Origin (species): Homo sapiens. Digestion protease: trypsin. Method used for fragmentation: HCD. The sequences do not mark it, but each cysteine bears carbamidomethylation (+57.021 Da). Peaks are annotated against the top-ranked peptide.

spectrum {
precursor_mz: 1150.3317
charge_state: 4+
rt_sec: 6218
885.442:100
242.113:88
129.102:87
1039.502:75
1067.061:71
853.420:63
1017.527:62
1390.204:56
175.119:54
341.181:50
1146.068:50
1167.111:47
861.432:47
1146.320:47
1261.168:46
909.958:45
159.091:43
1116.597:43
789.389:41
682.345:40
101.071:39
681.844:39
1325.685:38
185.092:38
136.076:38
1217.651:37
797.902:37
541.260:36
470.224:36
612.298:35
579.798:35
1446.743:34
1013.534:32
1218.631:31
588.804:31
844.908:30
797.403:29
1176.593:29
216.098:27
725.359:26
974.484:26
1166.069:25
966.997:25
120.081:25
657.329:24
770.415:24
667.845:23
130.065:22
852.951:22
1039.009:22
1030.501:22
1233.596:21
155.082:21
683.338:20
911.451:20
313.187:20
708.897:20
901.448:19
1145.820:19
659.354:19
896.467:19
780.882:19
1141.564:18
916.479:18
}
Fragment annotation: 175.12 is y1 +R, 659.35 is y12^2+, 708.90 is y13^2+ +V, 916.48 is y17^2+, 967.00 is y18^2+ +T, 1017.53 is y19^2+ +T, 1067.06 is y20^2+ +V, 1116.60 is y21^2+ +V, 1167.11 is y22^2+ +T, 1217.65 is y23^2+ +T, 1261.17 is y24^2+ +S, 1325.69 is y25^2+ +E, 1390.20 is y26^2+ +E, 1446.74 is y27^2+ +I, 657.33 is b5, 770.42 is b6 +L, 885.44 is b7 +D, 1013.53 is b8 +K, 1176.59 is b9 +Y, 588.80 is b9^2+, 681.84 is b10^2+ +W, 725.36 is b11^2+ +S, 789.39 is b12^2+ +Q, 853.42 is b13^2+ +Q, 909.96 is b14^2+ +I, 974.48 is b15^2+ +E, 1039.01 is b16^2+ +E, 579.80 is b9-H2O^2+, 780.88 is b12-NH3^2+, 844.91 is b13-NH3^2+, 901.45 is b14-NH3^2+, 1030.50 is b16-NH3^2+, 1145.82 is precursor-NH3^4+, 216.10 is internal-SQ, 101.07 is imm(Q), 136.08 is imm(Y), 159.09 is imm(W), 682.35 is b10^2+ M+1, 1146.07 is precursor-NH3^4+ M+1, 1146.32 is precursor-NH3^4+ M+2
Best match: KNREELDKYWSQQIEESTTVVTTQSAEVGAAETTLTELRR via the M+1 peak
ID confidence: very likely
PTMs: none | Chemical formula: C195H318N56O72 | Intensity explained: 64% | Backbone bonds with an ion: 22 of 39 | Observed mass: 4597.298 Da (M+1 peak)